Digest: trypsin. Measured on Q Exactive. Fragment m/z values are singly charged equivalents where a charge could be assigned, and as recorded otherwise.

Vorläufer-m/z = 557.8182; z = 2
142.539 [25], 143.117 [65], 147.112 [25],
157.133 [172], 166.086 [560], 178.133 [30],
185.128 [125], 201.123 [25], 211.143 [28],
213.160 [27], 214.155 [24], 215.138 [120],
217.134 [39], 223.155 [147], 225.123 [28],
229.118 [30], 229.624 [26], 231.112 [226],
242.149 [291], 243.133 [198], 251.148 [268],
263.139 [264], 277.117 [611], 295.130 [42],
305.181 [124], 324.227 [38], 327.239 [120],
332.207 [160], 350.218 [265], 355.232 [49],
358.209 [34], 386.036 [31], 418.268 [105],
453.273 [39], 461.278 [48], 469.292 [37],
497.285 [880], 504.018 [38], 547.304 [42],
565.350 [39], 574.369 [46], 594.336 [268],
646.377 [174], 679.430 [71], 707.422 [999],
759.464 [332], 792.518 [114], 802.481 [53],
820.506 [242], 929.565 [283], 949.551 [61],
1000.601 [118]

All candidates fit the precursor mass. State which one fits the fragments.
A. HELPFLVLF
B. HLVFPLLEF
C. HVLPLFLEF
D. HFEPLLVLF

B, namely HLVFPLLEF.

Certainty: 99%
Ion assignments: 166.086 y1; 211.143 internal-PL; 213.160 internal-LV; 215.138 internal-LE-CO; 223.155 a2; 225.123 internal-LE-H2O; 243.133 internal-LE; 251.148 b2; 277.117 y2-H2O; 295.130 y2; 324.227 internal-PLL; 332.207 b3-H2O; 350.218 b3; 358.209 internal-FPL; 453.273 internal-PLLE; 469.292 a4; 497.285 b4; 594.336 b5; 679.430 a6; 707.422 b6; 820.506 b7; 949.551 b8